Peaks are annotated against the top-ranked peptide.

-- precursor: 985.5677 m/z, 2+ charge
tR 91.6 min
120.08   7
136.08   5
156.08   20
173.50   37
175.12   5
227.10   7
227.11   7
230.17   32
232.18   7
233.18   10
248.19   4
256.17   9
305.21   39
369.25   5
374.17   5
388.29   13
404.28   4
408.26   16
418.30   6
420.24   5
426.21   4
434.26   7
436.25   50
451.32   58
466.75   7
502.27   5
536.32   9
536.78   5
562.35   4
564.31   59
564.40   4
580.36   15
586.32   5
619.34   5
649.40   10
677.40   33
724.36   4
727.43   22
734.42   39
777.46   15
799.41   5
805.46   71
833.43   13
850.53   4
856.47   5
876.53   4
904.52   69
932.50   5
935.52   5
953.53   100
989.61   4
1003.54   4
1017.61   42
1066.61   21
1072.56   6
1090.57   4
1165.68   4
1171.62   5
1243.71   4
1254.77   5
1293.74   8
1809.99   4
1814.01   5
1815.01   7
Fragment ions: 120.08 -> immonium F, 227.10 -> int(PE), 305.21 -> cleaved tag, 374.17 -> int(PEF), 408.26 -> a1, 436.25 -> b1, 451.32 -> y1, 536.32 -> a2, 562.35 -> y2-H2O, 564.31 -> b2, 580.36 -> y2, 649.40 -> a3, 677.40 -> b3, 727.43 -> y3, 734.42 -> b4, 777.46 -> a5, 805.46 -> b5, 856.47 -> y4, 876.53 -> a6, 904.52 -> b6, 935.52 -> y5-H2O, 953.53 -> y5, 989.61 -> a7, 1017.61 -> b7, 1066.61 -> y6, 1165.68 -> y7, 1243.71 -> b9, 1293.74 -> y9
Assignment: [+304.2071]-MQLGAVLPEFEK[+304.2071] (prob. 99%)
Mods: a TMTpro tag on the N-terminus and a TMTpro tag on K12; Intensity explained: 72%; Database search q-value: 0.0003; Organism: Rattus norvegicus; Precursor neutral mass: 1969.121 Da

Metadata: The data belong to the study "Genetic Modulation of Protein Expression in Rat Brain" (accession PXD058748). The sample originates from Rattus norvegicus. The sample: material: whole brain. Digest: trypsin. Instrument: Orbitrap Fusion, HCD.